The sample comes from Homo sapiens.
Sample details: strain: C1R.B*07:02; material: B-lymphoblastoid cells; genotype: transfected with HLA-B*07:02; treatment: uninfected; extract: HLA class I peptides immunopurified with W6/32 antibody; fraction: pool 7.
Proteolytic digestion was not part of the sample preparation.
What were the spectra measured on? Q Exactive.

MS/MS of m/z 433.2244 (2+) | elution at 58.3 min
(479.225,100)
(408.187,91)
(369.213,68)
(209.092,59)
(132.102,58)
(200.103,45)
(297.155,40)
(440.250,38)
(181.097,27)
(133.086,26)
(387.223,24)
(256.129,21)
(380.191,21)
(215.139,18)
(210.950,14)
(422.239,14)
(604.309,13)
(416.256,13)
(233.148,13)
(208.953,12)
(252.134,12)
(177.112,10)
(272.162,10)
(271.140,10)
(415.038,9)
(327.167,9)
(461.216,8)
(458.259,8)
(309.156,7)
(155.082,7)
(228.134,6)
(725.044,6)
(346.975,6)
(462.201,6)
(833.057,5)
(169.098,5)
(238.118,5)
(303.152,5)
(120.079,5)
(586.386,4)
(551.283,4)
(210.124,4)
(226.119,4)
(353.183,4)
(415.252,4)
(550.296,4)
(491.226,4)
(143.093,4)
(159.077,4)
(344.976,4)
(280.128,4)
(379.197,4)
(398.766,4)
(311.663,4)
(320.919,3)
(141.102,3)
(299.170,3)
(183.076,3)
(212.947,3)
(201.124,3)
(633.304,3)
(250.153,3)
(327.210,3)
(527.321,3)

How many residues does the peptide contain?
Length: 9 residues.

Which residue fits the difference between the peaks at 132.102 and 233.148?
Spacing 101.046 -> threonine (T), residue mass 101.048.

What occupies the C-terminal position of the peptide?
L/I (leucine or isoleucine).

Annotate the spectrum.
479.23,b_5
408.19,b_4
369.21,y_4-H2O
209.09,b_2
132.10,y_1
200.10,internal AQ
297.16,internal PAQ
440.25,y_5-H2O
181.10,a_2
387.22,y_4
256.13,internal PGT
380.19,a_4
215.14,y_2-H2O
233.15,y_2
252.13,a_3
272.16,y_3-H2O
271.14,internal AQA
327.17,internal APGT
461.22,b_5-H2O
458.26,y_5
155.08,internal PG
462.20,b_5-NH3
169.10,internal PA
238.12,internal PGT-H2O
226.12,internal APG
159.08,internal GT
280.13,b_3
141.10,internal PA-CO
633.30,b_7

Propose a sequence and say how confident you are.
[Gln->pyro-Glu]-QPAQAPGTL
How sure: 0.99